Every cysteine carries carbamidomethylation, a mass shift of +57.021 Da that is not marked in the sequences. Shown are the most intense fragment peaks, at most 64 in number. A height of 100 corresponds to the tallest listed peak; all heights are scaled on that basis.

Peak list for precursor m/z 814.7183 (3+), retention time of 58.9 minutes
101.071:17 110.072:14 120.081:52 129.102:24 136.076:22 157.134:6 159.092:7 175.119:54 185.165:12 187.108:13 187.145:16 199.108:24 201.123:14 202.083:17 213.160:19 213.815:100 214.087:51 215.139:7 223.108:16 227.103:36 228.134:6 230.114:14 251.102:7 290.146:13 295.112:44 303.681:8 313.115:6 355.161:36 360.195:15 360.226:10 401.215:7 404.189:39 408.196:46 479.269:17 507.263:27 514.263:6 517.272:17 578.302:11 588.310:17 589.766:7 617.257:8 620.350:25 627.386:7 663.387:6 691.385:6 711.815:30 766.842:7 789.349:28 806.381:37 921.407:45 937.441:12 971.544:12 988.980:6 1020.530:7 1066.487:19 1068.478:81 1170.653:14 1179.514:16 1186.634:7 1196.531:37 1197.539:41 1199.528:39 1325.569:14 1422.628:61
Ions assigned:
| m/z | ion |
|---|---|
| 175.119 | y1 |
| 290.146 | y2 |
| 404.189 | y3 |
| 517.272 | y4 |
| 588.310 | y5 |
| 806.381 | y6 |
| 921.407 | y7 |
| 1068.478 | y8 |
| 1196.531 | y9 |
| 1325.569 | y10 |
| 1422.628 | y11 |
| 711.815 | y11++ |
| 295.112 | b2 |
| 408.196 | b3 |
| 507.263 | b4 |
| 620.350 | b5 |
| 691.385 | b6 |
| 789.349 | y6-NH3 |
| 1179.514 | y9-NH3 |
| 589.766 | y9-H2O++ |
| 766.842 | y12-H2O++ |
| 627.386 | b6-CH4SO |
| 479.269 | a4 |
| 663.387 | a6 |
| 185.165 | internal LV-CO |
| 199.108 | internal PE-CO |
| 202.083 | internal SN |
| 213.160 | internal LV |
| 227.103 | internal PE |
| 228.134 | internal IN |
| 355.161 | internal QPE |
| 360.195 | internal M[+15.9949]LV |
| 617.257 | internal PEQFD |
| 101.071 | Imm-Q |
| 120.081 | Imm-F |
| 159.092 | Imm-W |
| 1197.539 | y9 isotope |
Interpretation: FM[+15.9949]LVLASNQPEQFDW[+31.9898]AINDR [90%]
PTMs: oxidation on M2 and dioxidation on W15
Elemental formula: C108H160N28O35S
Monoisotopic mass: 2441.1322 Da
Matched intensity: 67%
Backbone bonds with an ion: 16 of 19
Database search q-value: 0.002
Neutral mass: 2441.133 Da
Order not shown by the fragments: F1-M2, S7-Q9

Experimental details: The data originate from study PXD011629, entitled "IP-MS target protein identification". Recorded for this sample: material: SDS-PAGE gel band of immunoprecipitate; treatment: immunoprecipitation with monoclonal antibody; extract: antibody pull-down, in-gel digest. Enzyme: trypsin. The peptide ions were fragmented by HCD.